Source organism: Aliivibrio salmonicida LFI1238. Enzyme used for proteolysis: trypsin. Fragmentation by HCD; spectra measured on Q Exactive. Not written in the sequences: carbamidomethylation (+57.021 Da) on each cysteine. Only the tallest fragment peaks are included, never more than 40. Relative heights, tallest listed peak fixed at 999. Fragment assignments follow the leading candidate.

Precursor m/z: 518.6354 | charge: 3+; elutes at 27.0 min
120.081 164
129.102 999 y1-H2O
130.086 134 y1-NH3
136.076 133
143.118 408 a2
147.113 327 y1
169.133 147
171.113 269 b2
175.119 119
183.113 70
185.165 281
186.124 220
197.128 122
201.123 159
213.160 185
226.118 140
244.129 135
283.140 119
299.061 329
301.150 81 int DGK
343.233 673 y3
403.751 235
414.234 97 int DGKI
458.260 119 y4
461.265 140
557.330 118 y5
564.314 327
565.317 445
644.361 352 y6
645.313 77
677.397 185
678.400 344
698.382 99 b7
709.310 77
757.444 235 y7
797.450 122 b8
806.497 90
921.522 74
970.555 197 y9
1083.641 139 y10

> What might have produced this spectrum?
{"VADGKINVISVDPVK": 0.99}

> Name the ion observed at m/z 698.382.
What appears at m/z 698.382 is b7, namely the first 7 residues (VADGKIN), charge 1+.

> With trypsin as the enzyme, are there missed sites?
No cut occurred after K5, so the count is 1.